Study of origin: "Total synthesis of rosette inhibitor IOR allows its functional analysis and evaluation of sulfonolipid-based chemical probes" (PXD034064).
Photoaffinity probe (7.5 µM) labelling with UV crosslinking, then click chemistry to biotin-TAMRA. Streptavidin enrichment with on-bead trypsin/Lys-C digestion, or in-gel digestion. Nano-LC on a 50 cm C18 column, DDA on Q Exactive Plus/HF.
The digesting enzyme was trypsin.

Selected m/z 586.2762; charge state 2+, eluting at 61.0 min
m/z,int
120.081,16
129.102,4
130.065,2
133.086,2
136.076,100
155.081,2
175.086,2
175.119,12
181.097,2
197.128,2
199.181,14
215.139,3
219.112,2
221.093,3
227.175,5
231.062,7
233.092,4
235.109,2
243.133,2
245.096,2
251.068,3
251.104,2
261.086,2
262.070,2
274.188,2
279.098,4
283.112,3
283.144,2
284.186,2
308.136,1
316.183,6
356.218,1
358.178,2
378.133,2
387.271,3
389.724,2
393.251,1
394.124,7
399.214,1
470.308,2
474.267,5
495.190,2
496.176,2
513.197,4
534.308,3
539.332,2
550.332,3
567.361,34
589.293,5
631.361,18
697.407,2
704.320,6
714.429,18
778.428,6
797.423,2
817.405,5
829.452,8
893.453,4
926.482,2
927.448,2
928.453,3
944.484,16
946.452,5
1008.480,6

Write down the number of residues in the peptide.
9 residues in total.

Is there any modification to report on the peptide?
Yes. Mods: deamidation on N2 and oxidation on M6.

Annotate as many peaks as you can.
| m/z | ion |
|---|---|
| 120.081 | imm(F) |
| 136.076 | imm(Y) |
| 175.119 | y1 |
| 231.062 | int N[+0.9840]D |
| 245.096 | int PM[+15.9949] |
| 251.104 | a2 |
| 261.086 | b2-H2O |
| 262.070 | b2-NH3 |
| 274.188 | y2 |
| 279.098 | b2 |
| 284.186 | y5-CH4SO++ |
| 316.183 | y5++ |
| 358.178 | int PM[+15.9949]I |
| 378.133 | int N[+0.9840]DF |
| 387.271 | y3 |
| 394.124 | b3 |
| 470.308 | y4-CH4SO |
| 534.308 | y4 |
| 567.361 | y5-CH4SO |
| 631.361 | y5 |
| 714.429 | y6-CH4SO |
| 778.428 | y6 |
| 829.452 | y7-CH4SO |
| 893.453 | y7 |
| 944.484 | y8-CH4SO |
| 1008.480 | y8 |

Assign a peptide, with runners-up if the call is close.
YN[+0.9840]DFPM[+15.9949]IVR 0.99

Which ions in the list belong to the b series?
b2 and b3.